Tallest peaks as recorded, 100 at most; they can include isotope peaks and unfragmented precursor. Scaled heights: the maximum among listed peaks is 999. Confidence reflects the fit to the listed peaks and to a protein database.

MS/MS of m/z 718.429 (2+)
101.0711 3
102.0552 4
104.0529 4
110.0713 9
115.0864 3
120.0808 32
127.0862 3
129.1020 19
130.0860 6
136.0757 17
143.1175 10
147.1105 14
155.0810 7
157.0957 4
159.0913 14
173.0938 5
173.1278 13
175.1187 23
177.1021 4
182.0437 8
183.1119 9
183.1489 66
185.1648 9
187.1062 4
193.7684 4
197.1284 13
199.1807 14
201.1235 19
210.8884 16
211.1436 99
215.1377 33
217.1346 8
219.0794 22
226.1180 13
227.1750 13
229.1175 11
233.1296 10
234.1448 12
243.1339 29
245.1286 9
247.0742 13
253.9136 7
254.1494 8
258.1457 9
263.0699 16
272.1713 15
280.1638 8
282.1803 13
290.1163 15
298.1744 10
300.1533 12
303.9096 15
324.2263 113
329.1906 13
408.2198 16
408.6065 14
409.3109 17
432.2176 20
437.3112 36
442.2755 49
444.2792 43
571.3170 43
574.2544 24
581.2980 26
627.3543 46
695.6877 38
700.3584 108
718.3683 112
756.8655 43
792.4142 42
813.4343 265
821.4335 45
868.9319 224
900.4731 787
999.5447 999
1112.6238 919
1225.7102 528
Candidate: LPIIVSLEELGPR
Reliability: confident
Alternative assignments: none close
Mods: none | Calculated mass: 1434.8446 Da | Intensity explained: 79%
Fragment ions: Imm-E = 102.06 | int(GP-CO) = 127.09 | int(GP) = 155.08 | int(SL-CO) = 173.13 | y(1) = 175.12 | int(SL-H2O) = 183.11 | a(2) = 183.15 | int(VS) = 187.11 | int(II-CO) = 199.18 | int(SL) = 201.12 | b(2) = 211.14 | int(LE-CO) = 215.14 | int(II) = 227.18 | int(LE) = 243.13 | y(2) = 272.17 | int(ELG) = 300.15 | b(3) = 324.23 | y(3) = 329.19 | b(4) = 437.31 | y(4) = 442.28 | y(5) = 571.32 | y(6) = 700.36 | y(7) = 813.43 | y(8) = 900.47 | y(9) = 999.54 | y(10) = 1112.62 | y(11) = 1225.71

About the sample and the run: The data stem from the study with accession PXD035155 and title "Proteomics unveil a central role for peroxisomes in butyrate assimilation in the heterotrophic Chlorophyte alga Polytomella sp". Species: Polytomella sp. SAG 198.80. Recorded for this sample: strain: SAG 198.80; material: cells; medium: HBP medium with butyrate (1 gC/L); time: exponential growth phase. Proteolytic enzyme: trypsin. Run on Q Exactive HF.